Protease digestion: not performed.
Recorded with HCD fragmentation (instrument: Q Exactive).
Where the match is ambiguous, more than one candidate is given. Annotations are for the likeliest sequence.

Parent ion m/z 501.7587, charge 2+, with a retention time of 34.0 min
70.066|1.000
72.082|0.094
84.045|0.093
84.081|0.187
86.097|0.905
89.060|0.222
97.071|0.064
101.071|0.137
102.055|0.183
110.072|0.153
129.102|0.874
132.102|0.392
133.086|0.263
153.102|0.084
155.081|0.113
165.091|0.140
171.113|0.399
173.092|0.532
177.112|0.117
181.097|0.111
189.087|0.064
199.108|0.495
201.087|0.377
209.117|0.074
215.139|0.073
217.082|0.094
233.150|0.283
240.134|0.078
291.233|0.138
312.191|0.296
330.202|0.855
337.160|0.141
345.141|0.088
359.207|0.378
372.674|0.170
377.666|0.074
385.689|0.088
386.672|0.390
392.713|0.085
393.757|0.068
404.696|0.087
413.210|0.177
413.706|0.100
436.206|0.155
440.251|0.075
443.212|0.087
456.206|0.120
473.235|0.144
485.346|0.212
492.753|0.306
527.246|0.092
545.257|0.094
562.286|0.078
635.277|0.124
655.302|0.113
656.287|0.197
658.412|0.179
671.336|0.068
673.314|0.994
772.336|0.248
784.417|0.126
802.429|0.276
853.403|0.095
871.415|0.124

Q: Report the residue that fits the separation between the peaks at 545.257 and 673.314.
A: With a residue mass of 128.059, glutamine (Q) matches the gap of 128.057.

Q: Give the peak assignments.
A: 70.066 -> Imm-P, 673.314 -> b6, 86.097 -> Imm-L/I, 330.202 -> y3, 173.092 -> a2, 199.108 -> internal PT, 171.113 -> internal PT-CO, 132.102 -> y1, 201.087 -> b2, 492.753 -> parent-H2O 2+, 312.191 -> y3-H2O, 233.150 -> y2, 802.429 -> y7, 656.287 -> b6-NH3, 84.081 -> Imm-K-NH3, 102.055 -> Imm-E, 473.235 -> internal KSEQ, 337.160 -> b6 2+, 101.071 -> Imm-Q, 784.417 -> y7-H2O, 871.415 -> b8, 456.206 -> internal EQPT, 655.302 -> b6-H2O, 181.097 -> internal PT-H2O, 853.403 -> b8-H2O, 545.257 -> b5, 217.082 -> internal SE, 84.045 -> Imm-E-H2O, 527.246 -> b5-H2O, 385.689 -> b7 2+, 345.141 -> internal SEQ, 392.713 -> y7-H2O 2+, 440.251 -> y4-H2O, 215.139 -> y2-H2O, 189.087 -> internal SE-CO

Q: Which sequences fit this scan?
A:
1) AEKSEQPTL | 99%

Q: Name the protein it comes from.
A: WD repeat-containing protein 75 (WDR75, Q8IWA0), residues 453 to 461.